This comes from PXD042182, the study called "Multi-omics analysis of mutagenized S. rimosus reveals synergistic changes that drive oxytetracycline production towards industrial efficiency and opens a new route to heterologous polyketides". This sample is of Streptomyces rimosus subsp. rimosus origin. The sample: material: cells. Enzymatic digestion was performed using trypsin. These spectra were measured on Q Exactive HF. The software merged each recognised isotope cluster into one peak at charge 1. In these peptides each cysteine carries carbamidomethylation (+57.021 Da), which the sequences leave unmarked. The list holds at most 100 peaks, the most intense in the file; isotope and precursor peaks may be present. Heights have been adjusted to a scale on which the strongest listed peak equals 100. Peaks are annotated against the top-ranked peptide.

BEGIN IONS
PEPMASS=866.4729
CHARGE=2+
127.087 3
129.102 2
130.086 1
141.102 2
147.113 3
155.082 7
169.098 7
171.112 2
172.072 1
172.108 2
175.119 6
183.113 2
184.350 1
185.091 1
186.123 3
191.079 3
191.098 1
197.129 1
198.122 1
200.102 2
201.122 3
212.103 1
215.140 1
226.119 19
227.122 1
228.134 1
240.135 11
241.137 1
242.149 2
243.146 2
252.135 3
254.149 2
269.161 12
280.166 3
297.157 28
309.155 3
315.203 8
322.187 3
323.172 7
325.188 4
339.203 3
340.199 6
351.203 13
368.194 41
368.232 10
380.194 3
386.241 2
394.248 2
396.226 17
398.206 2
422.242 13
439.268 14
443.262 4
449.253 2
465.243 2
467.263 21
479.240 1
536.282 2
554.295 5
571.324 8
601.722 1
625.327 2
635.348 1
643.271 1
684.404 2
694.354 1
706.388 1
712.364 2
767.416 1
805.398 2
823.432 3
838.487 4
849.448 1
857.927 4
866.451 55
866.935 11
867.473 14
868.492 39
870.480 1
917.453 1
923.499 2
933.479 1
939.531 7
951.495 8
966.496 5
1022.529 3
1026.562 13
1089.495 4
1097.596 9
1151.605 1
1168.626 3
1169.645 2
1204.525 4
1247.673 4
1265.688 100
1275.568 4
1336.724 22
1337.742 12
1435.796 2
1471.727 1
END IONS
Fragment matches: 147.113 y1, 315.203 y3, 386.241 y4, 443.262 y5, 571.324 y7, 684.404 y8, 868.492 y10, 939.531 y11, 1026.562 y12, 1097.596 y13, 1168.626 y14, 1265.688 y15, 1336.724 y16, 1435.796 y17, 155.082 b2, 226.119 b3, 297.157 b4, 396.226 b5, 467.263 b6, 635.348 b8, 706.388 b9, 129.102 y1-H2O, 130.086 y1-NH3, 201.122 y2-NH3, 368.232 y4-H2O, 554.295 y7-NH3, 1151.605 y14-NH3, 1247.673 y15-H2O, 449.253 b6-H2O, 127.087 a2, 198.122 a3, 269.161 a4, 439.268 a6, 141.102 internal-PA-CO, 169.098 internal-PA, 171.112 internal-AV, 185.091 internal-PS, 200.102 internal-AGA, 240.135 internal-PAA, 242.149 internal-AAV, 339.203 internal-PAAV, 398.206 internal-PAASA, 227.122 b3 13C, 241.137 internal-PAA 13C
Candidates:
  GPAAVAPAASAPSLGAGAPAK (high)
PTMs: none
Formula: C76H126N22O24
Calculated monoisotopic mass: 1730.9315 Da
Mass error: -0.2 ppm
Explained intensity: 59%
Backbone bonds with an ion: 16 of 20
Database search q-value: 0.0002
Taxon: Streptomyces rimosus
Neutral mass: 1730.931 Da
Residues the ladder does not order: G1-P2, P12-S13, G15-A16, P19-A20